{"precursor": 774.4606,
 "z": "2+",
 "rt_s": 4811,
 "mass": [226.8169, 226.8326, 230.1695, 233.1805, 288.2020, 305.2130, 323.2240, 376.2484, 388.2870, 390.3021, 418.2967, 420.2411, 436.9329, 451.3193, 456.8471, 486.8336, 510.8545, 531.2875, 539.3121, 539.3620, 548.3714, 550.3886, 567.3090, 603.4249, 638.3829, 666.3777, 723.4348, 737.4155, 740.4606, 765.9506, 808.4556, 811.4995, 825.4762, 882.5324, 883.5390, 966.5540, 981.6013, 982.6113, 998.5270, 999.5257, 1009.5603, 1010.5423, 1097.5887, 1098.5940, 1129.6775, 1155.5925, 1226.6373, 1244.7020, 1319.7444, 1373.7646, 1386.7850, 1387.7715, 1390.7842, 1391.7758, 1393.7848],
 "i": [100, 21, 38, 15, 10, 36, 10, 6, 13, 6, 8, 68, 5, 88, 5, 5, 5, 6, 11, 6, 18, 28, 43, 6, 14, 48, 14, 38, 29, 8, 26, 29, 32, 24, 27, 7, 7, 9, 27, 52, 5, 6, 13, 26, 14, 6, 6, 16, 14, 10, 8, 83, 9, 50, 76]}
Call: (tmtpro)-DFVAAW(kyn)VK(tmtpro), probable
Modifications: a TMTpro tag on the N-terminus, oxidation to kynurenine on W6 and a TMTpro tag on K8 | Monoisotopic mass: 1546.9005 Da | Neutral mass: 1546.907 Da
Fragment assignments: 305.2130 [cleaved tag], 420.2411 [b1], 451.3193 [y1], 539.3121 [a2], 550.3886 [y2], 567.3090 [b2], 638.3829 [a3], 666.3777 [b3], 723.4348 [y3-NH3], 737.4155 [b4], 740.4606 [y3], 765.9506 [precursor-NH3²⁺], 808.4556 [b5], 811.4995 [y4], 882.5324 [y5], 883.5390 [y5+i], 981.6013 [y6], 998.5270 [b6], 1097.5887 [b7]

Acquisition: Protease: trypsin. The data come from Orbitrap Fusion Lumos.